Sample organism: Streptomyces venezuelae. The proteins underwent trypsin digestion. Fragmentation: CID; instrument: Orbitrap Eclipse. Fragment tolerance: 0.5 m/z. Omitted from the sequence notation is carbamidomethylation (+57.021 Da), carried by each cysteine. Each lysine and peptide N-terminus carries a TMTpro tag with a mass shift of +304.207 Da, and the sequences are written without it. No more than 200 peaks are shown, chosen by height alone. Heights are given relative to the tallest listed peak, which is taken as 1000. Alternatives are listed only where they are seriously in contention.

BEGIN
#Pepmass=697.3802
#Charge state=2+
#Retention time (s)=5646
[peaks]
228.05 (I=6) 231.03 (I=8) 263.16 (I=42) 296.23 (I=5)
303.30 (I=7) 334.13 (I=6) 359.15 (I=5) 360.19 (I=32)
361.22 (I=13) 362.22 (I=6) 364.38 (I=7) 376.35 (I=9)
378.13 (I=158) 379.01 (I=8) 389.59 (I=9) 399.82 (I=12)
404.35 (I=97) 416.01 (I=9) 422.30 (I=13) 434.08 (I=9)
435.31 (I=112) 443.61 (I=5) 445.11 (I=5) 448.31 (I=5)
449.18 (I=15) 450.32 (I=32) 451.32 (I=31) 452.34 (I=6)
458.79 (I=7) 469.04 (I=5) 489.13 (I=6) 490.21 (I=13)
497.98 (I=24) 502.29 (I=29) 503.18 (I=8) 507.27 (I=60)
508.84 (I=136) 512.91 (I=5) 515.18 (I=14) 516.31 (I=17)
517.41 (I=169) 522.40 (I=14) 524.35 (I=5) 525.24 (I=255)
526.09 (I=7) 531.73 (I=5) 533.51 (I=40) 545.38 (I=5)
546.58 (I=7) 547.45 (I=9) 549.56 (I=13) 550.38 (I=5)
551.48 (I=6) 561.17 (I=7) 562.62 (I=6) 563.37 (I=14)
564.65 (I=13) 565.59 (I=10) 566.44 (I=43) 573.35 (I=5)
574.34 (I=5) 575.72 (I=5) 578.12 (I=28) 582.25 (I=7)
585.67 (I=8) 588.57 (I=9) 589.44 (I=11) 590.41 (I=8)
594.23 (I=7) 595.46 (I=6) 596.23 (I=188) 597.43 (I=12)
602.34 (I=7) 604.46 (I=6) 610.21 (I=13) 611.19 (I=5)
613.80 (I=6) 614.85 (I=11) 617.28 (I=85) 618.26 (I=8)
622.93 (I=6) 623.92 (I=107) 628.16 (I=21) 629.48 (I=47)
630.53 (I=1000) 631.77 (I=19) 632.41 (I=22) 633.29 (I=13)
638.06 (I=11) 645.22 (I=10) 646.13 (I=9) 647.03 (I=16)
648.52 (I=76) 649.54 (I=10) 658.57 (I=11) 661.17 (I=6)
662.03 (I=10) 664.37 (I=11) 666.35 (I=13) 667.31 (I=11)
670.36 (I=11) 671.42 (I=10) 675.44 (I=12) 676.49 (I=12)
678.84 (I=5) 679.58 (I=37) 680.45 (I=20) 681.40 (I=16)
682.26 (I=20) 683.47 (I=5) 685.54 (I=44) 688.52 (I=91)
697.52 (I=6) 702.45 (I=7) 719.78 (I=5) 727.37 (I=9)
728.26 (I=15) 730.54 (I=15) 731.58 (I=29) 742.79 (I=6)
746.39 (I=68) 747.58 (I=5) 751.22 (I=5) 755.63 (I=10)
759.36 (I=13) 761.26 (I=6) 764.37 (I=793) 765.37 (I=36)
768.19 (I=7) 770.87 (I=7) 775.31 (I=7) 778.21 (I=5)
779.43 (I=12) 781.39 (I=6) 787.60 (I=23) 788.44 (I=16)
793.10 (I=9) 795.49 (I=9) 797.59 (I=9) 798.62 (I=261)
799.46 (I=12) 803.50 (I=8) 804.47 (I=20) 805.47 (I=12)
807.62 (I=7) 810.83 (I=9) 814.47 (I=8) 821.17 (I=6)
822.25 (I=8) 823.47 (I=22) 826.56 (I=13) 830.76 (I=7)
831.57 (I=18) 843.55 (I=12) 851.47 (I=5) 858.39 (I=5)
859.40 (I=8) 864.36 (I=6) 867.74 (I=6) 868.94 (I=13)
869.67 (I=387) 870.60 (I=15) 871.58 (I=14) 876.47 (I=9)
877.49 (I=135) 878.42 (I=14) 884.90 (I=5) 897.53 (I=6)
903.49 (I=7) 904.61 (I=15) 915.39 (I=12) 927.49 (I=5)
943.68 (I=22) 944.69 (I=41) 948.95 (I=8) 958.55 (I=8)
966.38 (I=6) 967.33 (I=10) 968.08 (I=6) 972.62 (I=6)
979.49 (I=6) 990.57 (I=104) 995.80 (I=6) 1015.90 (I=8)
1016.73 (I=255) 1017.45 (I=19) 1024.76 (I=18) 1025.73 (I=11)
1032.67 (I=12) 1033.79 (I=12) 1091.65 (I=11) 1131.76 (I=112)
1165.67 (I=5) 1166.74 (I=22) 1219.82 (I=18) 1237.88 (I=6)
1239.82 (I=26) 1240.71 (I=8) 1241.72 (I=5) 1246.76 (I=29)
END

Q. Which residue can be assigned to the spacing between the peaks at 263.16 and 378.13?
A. Gap 114.97: aspartate (D), residue mass 115.03.

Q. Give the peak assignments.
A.
263.16 → y2
360.19 → y3-H2O
378.13 → y3
379.01 → y3 13C
404.35 → b1
507.27 → y4-H2O
517.41 → b2
525.24 → y4
526.09 → y4 13C
596.23 → y5
597.43 → y5 13C
630.53 → b3
688.52 → parent-H2O^2
746.39 → y7-H2O
747.58 → y7-H2O 13C
764.37 → y7
765.37 → y7 13C
798.62 → b5
799.46 → b5 13C
869.67 → b6
870.60 → b6 13C
877.49 → y8
878.42 → y8 13C
990.57 → y9
1016.73 → b7
1131.76 → b8
1246.76 → b9

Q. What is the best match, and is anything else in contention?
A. VLLPAAFDDE
Conf.: 0.99

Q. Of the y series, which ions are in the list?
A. y2, y3, y4, y5, y7, y8 and y9.

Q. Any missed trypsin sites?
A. The peptide contains none.

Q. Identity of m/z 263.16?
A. It is y2 at m/z 263.16: the last 2 residues (DE), charge 1+.